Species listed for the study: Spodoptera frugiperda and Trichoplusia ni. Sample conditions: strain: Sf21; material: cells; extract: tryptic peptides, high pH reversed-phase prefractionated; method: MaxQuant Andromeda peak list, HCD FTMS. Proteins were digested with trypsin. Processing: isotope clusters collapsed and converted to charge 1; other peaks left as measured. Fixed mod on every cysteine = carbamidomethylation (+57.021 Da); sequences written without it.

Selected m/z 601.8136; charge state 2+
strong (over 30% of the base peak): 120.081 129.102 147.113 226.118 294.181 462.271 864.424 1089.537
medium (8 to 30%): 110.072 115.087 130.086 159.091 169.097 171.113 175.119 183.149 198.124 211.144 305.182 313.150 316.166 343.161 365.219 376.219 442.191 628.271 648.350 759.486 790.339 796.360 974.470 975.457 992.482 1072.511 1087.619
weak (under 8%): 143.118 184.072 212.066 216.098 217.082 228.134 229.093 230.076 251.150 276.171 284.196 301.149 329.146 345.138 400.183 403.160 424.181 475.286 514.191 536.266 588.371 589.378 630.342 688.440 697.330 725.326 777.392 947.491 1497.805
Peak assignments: imm. F 120.08; y1-H2O 129.10; y1-NH3 130.09; y1 147.11; imm. W 159.09; internal PA 169.10; a2 183.15; internal PQ-CO 198.12; b2 211.14; internal QS 216.10; internal SE 217.08; internal PQ 226.12; y2-H2O 276.17; y2 294.18; internal PQS 313.15; y5-NH3++ 316.17; internal QSE 345.14; y3 365.22; internal SEW 403.16; internal PQSE 442.19; y4 462.27; y9-H2O++ 536.27; internal PQSEW 628.27; y5 648.35; internal PQSEWP 725.33; y6 777.39; y7 864.42; y8-H2O 974.47; y8-NH3 975.46; y8 992.48; y9-NH3 1072.51; y9 1089.54
ID: IPQSEWPAFK, very strong
Modified residues: none
Bond coverage: 9 of 9
Measured neutral mass: 1201.613 Da